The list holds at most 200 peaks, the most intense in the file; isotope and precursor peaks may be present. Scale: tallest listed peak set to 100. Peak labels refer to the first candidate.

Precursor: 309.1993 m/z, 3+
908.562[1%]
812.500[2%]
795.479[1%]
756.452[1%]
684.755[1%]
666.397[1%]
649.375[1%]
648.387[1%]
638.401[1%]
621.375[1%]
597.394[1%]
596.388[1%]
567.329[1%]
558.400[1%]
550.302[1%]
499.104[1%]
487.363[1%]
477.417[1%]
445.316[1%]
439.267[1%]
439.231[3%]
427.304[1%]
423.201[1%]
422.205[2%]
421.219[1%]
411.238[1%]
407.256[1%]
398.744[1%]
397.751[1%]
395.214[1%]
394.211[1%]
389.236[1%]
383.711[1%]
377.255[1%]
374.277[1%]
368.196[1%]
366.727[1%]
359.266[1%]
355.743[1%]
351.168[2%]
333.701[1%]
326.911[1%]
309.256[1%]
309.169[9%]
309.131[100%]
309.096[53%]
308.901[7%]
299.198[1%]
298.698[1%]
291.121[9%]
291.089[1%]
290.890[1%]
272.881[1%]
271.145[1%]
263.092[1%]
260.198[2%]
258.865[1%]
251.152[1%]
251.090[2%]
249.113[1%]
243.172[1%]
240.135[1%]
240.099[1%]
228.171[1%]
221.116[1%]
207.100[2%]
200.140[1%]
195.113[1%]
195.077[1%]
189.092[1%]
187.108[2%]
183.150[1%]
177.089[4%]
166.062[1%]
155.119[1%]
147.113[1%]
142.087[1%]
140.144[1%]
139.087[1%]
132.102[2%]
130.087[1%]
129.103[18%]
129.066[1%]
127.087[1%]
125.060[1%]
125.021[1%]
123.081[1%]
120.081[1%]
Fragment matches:
ion	m/z
y1	132.102
y2	260.198
y3	359.266
y4	487.363
y5	558.400
b2	240.099
b3	368.196
b4	439.231
b5	567.329
b6	666.397
b6^2	333.701
b7^2	397.751
y2-NH3	243.172
b3-NH3	351.168
b4-H2O	421.219
b4-NH3	422.205
b5-NH3	550.302
b6-H2O	648.387
b6-NH3	649.375
b7-NH3^2	389.236
a4	411.238
a6	638.401
int(KAKV)	427.304
Peptide call: [Gln->pyro-Glu]-QQKAKVKL - confident
Modifications: cyclisation to pyroglutamate on the N-terminus | Molecular formula: C42H76N12O11 | Precursor mass error: +0.5 ppm | Matched intensity: 8% | Cleavages seen: 6 of 7 | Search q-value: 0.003 | Protein: U5 small nuclear ribonucleoprotein 200 kDa helicase (SNRNP200, O75643) | Protein's organism: Homo sapiens | Observed mass: 924.576 Da | Order not fixed by the main ion series: Q1-Q2

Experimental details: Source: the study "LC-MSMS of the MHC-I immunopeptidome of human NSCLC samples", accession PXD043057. The sample was obtained from Homo sapiens. The sample: material: lung tumor tissue; clinical group: non-small cell lung carcinoma; extract: MHC class I immunoprecipitation (W6/32), eluted peptides. The spectra come from peptides that were not subjected to protease digestion. Measurements were performed with orbitrap as the instrument.